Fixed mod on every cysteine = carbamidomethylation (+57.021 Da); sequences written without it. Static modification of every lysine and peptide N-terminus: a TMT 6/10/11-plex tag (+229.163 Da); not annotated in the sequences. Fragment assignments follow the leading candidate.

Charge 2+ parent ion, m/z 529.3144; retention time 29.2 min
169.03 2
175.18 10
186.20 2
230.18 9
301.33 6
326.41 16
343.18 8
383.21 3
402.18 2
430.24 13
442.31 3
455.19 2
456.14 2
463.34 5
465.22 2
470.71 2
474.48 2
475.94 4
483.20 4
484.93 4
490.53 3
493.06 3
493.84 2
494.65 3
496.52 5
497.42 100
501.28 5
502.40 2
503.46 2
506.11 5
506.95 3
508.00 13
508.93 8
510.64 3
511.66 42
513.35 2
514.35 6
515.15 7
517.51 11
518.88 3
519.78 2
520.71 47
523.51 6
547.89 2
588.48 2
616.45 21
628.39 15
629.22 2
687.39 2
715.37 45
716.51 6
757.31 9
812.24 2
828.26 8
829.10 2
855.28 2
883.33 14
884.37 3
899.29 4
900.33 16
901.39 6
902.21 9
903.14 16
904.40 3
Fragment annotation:
y1	175.18
y3	343.18
y4	442.31
y6	628.39
y7	757.31
b1	301.33
b2	430.24
b3	517.51
b4	616.45
b5	715.37
b7	883.33
a2	402.18
parent-18^2	520.71
y6 13C	629.22
b5 13C	716.51
b7 13C	884.37
Top hit: AESVVPAR
Conf.: 0.99
Calculated monoisotopic mass: 1056.6130 Da
Share of listed intensity explained: 37%
Cleavages seen: 6 of 7
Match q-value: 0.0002
From protein: Diphosphomevalonate decarboxylase (MVD, P53602)
Protein positions: 229-236
Taxon: Homo sapiens

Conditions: Taxon: Homo sapiens. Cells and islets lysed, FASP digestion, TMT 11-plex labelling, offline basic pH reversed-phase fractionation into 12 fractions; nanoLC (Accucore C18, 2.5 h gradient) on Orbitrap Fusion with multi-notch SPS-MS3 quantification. Sample details: run type: fraction series; material: hiPSC-derived pancreatic endocrine cells and adult pancreatic islets (mixed in TMT pool); extract: basic pH reversed-phase peptide fraction. Protein cleavage by trypsin. Instrument: Orbitrap Fusion; fragmentation: CID. Fragment tolerance: 0.5 m/z.